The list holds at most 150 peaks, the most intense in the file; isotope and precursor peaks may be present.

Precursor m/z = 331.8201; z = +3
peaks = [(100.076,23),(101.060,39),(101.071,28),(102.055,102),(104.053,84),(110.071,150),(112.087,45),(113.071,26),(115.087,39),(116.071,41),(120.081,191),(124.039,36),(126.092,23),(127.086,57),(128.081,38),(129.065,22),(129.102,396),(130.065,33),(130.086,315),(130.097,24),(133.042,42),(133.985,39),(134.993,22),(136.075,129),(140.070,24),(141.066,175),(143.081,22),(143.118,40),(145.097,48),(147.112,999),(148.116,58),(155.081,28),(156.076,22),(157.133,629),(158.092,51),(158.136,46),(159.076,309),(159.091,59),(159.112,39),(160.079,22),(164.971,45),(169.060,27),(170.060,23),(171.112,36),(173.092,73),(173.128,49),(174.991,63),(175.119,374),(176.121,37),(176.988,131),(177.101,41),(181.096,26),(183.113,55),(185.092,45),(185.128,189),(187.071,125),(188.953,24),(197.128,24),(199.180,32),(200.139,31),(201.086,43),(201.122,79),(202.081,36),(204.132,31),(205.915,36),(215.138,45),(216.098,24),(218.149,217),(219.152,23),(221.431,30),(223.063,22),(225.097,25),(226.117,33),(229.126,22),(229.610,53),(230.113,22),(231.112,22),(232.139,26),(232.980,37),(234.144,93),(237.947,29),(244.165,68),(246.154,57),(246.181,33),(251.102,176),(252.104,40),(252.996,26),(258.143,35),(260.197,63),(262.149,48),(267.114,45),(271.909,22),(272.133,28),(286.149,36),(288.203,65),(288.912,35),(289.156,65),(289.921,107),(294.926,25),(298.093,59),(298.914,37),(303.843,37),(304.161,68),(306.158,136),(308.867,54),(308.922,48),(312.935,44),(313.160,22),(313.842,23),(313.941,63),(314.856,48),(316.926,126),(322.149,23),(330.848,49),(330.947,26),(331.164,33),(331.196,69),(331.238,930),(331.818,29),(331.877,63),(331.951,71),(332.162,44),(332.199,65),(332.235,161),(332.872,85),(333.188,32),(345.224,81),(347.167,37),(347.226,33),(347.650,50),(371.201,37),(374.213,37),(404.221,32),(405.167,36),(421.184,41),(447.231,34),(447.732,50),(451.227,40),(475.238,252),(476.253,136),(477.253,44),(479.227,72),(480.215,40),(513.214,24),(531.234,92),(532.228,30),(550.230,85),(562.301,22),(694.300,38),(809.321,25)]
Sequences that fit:
1. ALDYC[Carbamidomethyl]HSK, 0.99
Formula: C42H64N12O14S
Backbone bonds with an ion: 6 of 7
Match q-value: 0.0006
Source protein: Casein kinase II subunit alpha' (CSNK2A2, P19784)
Location: 144-151
Residues whose order the peaks leave open: A1-L2
Marked peaks:
- y1, 147.112
- y2, 234.144
- y3, 371.201
- y4, 531.234
- y5, 694.300
- y5++, 347.650
- y6, 809.321
- y6++, 405.167
- b2, 185.128
- y1-H2O, 129.102
- y1-NH3, 130.086
- y3-H2O++, 177.101
- y4-H2O, 513.214
- a2, 157.133
- precursor+++, 331.818
- Imm-H, 110.071
- Imm-C(cam), 133.042
- Imm-Y, 136.075
- y1 iso1, 148.116
- a2 iso1, 158.136

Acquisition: Organism(s): Homo sapiens. Recorded for this sample: strain: SH-SY5Y; material: cells; genotype: TurboID-TDP43 C244A mutant; extract: streptavidin pull-down. Enzyme used for proteolysis: trypsin. Mass spectrometer Q Exactive, fragmentation HCD.